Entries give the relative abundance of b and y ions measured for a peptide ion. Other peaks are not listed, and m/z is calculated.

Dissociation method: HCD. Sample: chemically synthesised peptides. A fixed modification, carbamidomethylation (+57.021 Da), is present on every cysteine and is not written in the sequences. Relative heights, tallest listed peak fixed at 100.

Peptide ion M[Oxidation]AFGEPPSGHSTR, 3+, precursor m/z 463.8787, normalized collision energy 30
Mz = 175.1190, y = 2, ion = y1
Mz = 219.0798, y = 10, ion = b2
Mz = 250.6324, y = 3, ion = y4^2
Mz = 276.1666, y = 1, ion = y2
Mz = 279.1432, y = 1, ion = y5^2
Mz = 322.6592, y = 1, ion = y6^2
Mz = 363.1987, y = 5, ion = y3
Mz = 366.1482, y = 6, ion = b3
Mz = 371.1855, y = 15, ion = y7^2
Mz = 419.7119, y = 100, ion = y8^2
Mz = 500.2576, y = 3, ion = y4
Mz = 512.7440, y = 3, ion = y10^2
Mz = 552.2123, y = 3, ion = b5
Mz = 557.2791, y = 5, ion = y5
Mz = 586.2782, y = 6, ion = y11^2
Mz = 644.3110, y = 9, ion = y6
Mz = 741.3638, y = 20, ion = y7
Mz = 838.4166, y = 17, ion = y8
Mz = 1024.4806, y = 2, ion = y10

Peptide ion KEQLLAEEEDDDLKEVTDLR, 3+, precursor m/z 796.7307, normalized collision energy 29
Mz = 175.1190, y = 32, ion = y1
Mz = 258.1448, y = 6, ion = b2
Mz = 288.2030, y = 100, ion = y2
Mz = 386.2034, y = 7, ion = b3
Mz = 430.7455, y = 10, ion = y7^2
Mz = 487.2875, y = 13, ion = y8^2
Mz = 499.2875, y = 5, ion = b4
Mz = 504.2776, y = 11, ion = y4
Mz = 544.8010, y = 4, ion = y9^2
Mz = 602.3144, y = 11, ion = y10^2
Mz = 603.3461, y = 13, ion = y5
Mz = 612.3715, y = 13, ion = b5
Mz = 659.8279, y = 8, ion = y11^2
Mz = 724.3492, y = 7, ion = y12^2
Mz = 732.3887, y = 47, ion = y6
Mz = 788.8705, y = 12, ion = y13^2
Mz = 812.4512, y = 7, ion = b7
Mz = 853.3918, y = 6, ion = y14^2
Mz = 860.4836, y = 15, ion = y7
Mz = 888.9103, y = 23, ion = y15^2
Mz = 893.4231, y = 7, ion = b15^2
Mz = 945.4524, y = 15, ion = y16^2
Mz = 1001.9944, y = 13, ion = y17^2
Mz = 1050.9946, y = 13, ion = b18^2
Mz = 1130.5450, y = 9, ion = y19^2

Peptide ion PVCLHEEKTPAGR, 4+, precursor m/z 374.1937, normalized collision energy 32
Mz = 175.1190, y = 15, ion = y1
Mz = 197.1284, y = 9, ion = b2
Mz = 200.6188, y = 51, ion = y4^2
Mz = 232.1404, y = 21, ion = y2
Mz = 303.1775, y = 62, ion = y3
Mz = 304.1547, y = 4, ion = b5^2
Mz = 357.1591, y = 14, ion = b3
Mz = 365.5148, y = 3, ion = b9^3
Mz = 368.6760, y = 4, ion = b6^2
Mz = 400.2303, y = 100, ion = y4
Mz = 433.1973, y = 4, ion = b7^2
Mz = 466.2383, y = 1, ion = y12^3
Mz = 470.2432, y = 4, ion = b4
Mz = 497.2448, y = 4, ion = b8^2
Mz = 501.2780, y = 9, ion = y5
Mz = 512.7621, y = 8, ion = y9^2
Mz = 547.7686, y = 2, ion = b9^2
Mz = 569.3042, y = 2, ion = y10^2
Mz = 607.3021, y = 3, ion = b5
Mz = 629.3729, y = 2, ion = y6
Mz = 649.3195, y = 5, ion = y11^2
Mz = 736.3447, y = 2, ion = b6
Mz = 758.4155, y = 2, ion = y7
Mz = 865.3873, y = 3, ion = b7
Mz = 887.4581, y = 4, ion = y8
Mz = 1024.5171, y = 1, ion = y9

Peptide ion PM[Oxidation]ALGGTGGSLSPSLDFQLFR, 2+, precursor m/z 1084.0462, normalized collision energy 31
Mz = 175.1190, y = 12, ion = y1
Mz = 245.0954, y = 45, ion = b2
Mz = 316.1326, y = 69, ion = b3
Mz = 322.1874, y = 11, ion = y2
Mz = 429.2166, y = 26, ion = b4
Mz = 435.2714, y = 5, ion = y3
Mz = 486.2381, y = 3, ion = b5
Mz = 563.3300, y = 3, ion = y4
Mz = 710.3984, y = 62, ion = y5
Mz = 825.4254, y = 17, ion = y6
Mz = 938.5094, y = 9, ion = y7
Mz = 1025.5415, y = 7, ion = y8
Mz = 1122.5942, y = 100, ion = y9
Mz = 1209.6262, y = 70, ion = y10
Mz = 1322.7103, y = 26, ion = y11
Mz = 1409.7423, y = 22, ion = y12
Mz = 1466.7638, y = 20, ion = y13
Mz = 1523.7853, y = 47, ion = y14
Mz = 1624.8330, y = 18, ion = y15
Mz = 1681.8544, y = 26, ion = y16
Mz = 1738.8759, y = 63, ion = y17
Mz = 1851.9600, y = 17, ion = y18
Mz = 1922.9971, y = 19, ion = y19

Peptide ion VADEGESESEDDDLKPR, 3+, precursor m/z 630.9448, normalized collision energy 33
Mz = 171.1128, y = 60, ion = b2
Mz = 175.1190, y = 60, ion = y1
Mz = 272.1717, y = 100, ion = y2
Mz = 286.1397, y = 45, ion = b3
Mz = 400.2667, y = 21, ion = y3
Mz = 513.3508, y = 48, ion = y4
Mz = 537.7567, y = 26, ion = y9^2
Mz = 602.2780, y = 17, ion = y10^2
Mz = 628.3777, y = 26, ion = y5
Mz = 645.7941, y = 55, ion = y11^2
Mz = 738.8260, y = 51, ion = y13^2
Mz = 803.3474, y = 29, ion = y14^2
Mz = 858.4316, y = 38, ion = y7
Mz = 860.8608, y = 46, ion = y15^2
Mz = 896.3794, y = 37, ion = y16^2
Mz = 987.4742, y = 34, ion = y8
Mz = 1074.5062, y = 60, ion = y9
Mz = 1290.5808, y = 34, ion = y11

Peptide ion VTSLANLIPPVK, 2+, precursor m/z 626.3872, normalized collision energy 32
Mz = 147.1128, y = 3, ion = y1
Mz = 201.1234, y = 13, ion = b2
Mz = 246.1812, y = 1, ion = y2
Mz = 288.1554, y = 2, ion = b3
Mz = 343.2340, y = 7, ion = y3
Mz = 390.7525, y = 1, ion = y7^2
Mz = 401.2395, y = 1, ion = b4
Mz = 426.2711, y = 1, ion = y8^2
Mz = 440.2867, y = 100, ion = y4
Mz = 472.2766, y = 1, ion = b5
Mz = 482.8131, y = 1, ion = y9^2
Mz = 553.3708, y = 7, ion = y5
Mz = 586.3195, y = 1, ion = b6
Mz = 666.4549, y = 3, ion = y6
Mz = 699.4036, y = 3, ion = b7
Mz = 780.4978, y = 8, ion = y7
Mz = 812.4876, y = 1, ion = b8
Mz = 851.5349, y = 11, ion = y8
Mz = 964.6190, y = 3, ion = y9
Mz = 1051.6510, y = 9, ion = y10
Mz = 1152.6987, y = 2, ion = y11

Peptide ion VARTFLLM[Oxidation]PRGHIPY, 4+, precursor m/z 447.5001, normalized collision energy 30
Mz = 164.1106, y = 1, ion = b3^2
Mz = 171.1128, y = 1, ion = b2
Mz = 182.0812, y = 2, ion = y1
Mz = 214.6344, y = 1, ion = b4^2
Mz = 279.1339, y = 100, ion = y2
Mz = 288.1686, y = 1, ion = b5^2
Mz = 327.2139, y = 1, ion = b3
Mz = 344.7107, y = 1, ion = b6^2
Mz = 367.1954, y = 1, ion = y9^3
Mz = 392.2180, y = 2, ion = y3
Mz = 401.2527, y = 1, ion = b7^2
Mz = 404.8901, y = 1, ion = y10^3
Mz = 420.2411, y = 3, ion = b11^3
Mz = 428.2616, y = 1, ion = b4
Mz = 465.9275, y = 4, ion = b12^3
Mz = 474.7704, y = 1, ion = b8^2
Mz = 493.7475, y = 1, ion = y8^2
Mz = 503.6221, y = 1, ion = b13^3
Mz = 535.9731, y = 1, ion = b14^3
Mz = 539.6292, y = 1, ion = y13^3
Mz = 550.2895, y = 3, ion = y9^2
Mz = 563.3082, y = 10, ion = y14^3
Mz = 575.3300, y = 6, ion = b5
Mz = 601.3474, y = 1, ion = b10^2
Mz = 606.8315, y = 1, ion = y10^2
Mz = 629.8581, y = 1, ion = b11^2
Mz = 680.3657, y = 1, ion = y11^2
Mz = 688.4141, y = 2, ion = b6
Mz = 698.3875, y = 27, ion = b12^2
Mz = 754.9296, y = 1, ion = b13^2
Mz = 801.4981, y = 1, ion = b7
Mz = 839.4523, y = 1, ion = y7
Mz = 948.5335, y = 1, ion = b8
Mz = 986.4877, y = 1, ion = y8

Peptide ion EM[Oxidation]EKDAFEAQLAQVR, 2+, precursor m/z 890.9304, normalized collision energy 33
Mz = 175.1190, y = 27, ion = y1
Mz = 274.1874, y = 15, ion = y2
Mz = 277.0853, y = 24, ion = b2
Mz = 402.2459, y = 19, ion = y3
Mz = 406.1279, y = 7, ion = b3
Mz = 473.2831, y = 37, ion = y4
Mz = 534.2211, y = 4, ion = b9^2
Mz = 534.2228, y = 4, ion = b4
Mz = 586.3671, y = 31, ion = y5
Mz = 598.2504, y = 1, ion = b10^2
Mz = 649.2498, y = 10, ion = b5
Mz = 688.3701, y = 28, ion = y12^2
Mz = 714.4257, y = 29, ion = y6
Mz = 720.2869, y = 8, ion = b6
Mz = 752.8914, y = 12, ion = y13^2
Mz = 785.4628, y = 72, ion = y7
Mz = 826.4091, y = 5, ion = y14^2
Mz = 867.3553, y = 2, ion = b7
Mz = 914.5054, y = 71, ion = y8
Mz = 996.3979, y = 2, ion = b8
Mz = 1061.5739, y = 78, ion = y9
Mz = 1067.4351, y = 2, ion = b9
Mz = 1132.6110, y = 71, ion = y10
Mz = 1195.4935, y = 1, ion = b10
Mz = 1247.6378, y = 100, ion = y11
Mz = 1375.7328, y = 17, ion = y12
Mz = 1504.7754, y = 13, ion = y13